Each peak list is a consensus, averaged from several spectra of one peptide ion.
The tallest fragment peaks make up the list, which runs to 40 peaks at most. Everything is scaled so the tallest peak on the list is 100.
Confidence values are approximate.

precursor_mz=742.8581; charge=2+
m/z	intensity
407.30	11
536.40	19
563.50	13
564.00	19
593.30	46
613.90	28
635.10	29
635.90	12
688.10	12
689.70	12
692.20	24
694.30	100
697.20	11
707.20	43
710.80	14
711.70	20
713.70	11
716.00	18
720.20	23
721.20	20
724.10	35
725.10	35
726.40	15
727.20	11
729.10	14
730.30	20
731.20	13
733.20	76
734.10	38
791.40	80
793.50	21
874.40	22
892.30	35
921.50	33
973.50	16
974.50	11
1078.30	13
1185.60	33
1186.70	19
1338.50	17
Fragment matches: y3 (407.30) | y4 (536.40) | y5 (593.30) | y6 (694.30) | y7 (793.50) | y8 (921.50) | y10^2 (563.50) | y11^2 (613.90) | b6 (692.20) | b7 (791.40) | b8 (892.30) | b10 (1078.30) | b12 (1338.50) | b8-18 (874.40)
Peptide: Q(-17.03)FTGFQVTGEIM(+15.99)K [99%]
Mods: cyclisation to pyroglutamate on Q1 and oxidation on M12
Molecular formula: C67H101N15O21S
Calculated mass: 1483.7017 Da
Cleavages seen: 9 of 12
Protein's organism: Schizosaccharomyces pombe
Residues whose order the peaks leave open: Q1-F2, G4-F5, I11-M12

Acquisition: The biological material was derived from Schizosaccharomyces pombe. The fragments were produced by CID. Fragment tolerance: 0.5 m/z.